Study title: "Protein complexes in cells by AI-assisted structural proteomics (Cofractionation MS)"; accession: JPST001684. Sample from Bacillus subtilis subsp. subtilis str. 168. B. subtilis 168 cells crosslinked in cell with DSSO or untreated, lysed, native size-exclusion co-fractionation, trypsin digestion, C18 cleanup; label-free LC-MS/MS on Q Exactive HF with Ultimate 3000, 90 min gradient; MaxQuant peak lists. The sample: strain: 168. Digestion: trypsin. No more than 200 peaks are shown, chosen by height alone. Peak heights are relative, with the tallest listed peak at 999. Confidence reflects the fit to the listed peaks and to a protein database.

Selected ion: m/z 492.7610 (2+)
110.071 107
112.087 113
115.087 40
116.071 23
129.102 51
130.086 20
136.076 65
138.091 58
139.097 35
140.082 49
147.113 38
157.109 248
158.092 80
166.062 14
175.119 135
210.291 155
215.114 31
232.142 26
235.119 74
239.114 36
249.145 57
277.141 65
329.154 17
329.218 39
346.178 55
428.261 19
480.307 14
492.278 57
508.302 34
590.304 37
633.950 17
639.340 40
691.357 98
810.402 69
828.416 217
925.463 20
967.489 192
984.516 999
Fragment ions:
* 175.119 = y1
* 232.142 = y2
* 346.178 = y3
* 239.114 = y4++
* 590.304 = y5
* 691.357 = y6
* 828.416 = y7
* 508.302 = b4
* 639.340 = b5
* 810.402 = b7
* 157.109 = y1-H2O
* 158.092 = y1-NH3
* 215.114 = y2-NH3
* 329.154 = y3-NH3
* 277.141 = b2-NH3
* 480.307 = a4
* 984.516 = prec
* 110.071 = imm. H
* 112.087 = imm. R-NH3
First choice: RHTIMNGR - 99%
Elemental formula: C39H69N17O11S | Mass error: -0.9 ppm | Share of listed intensity explained: 70%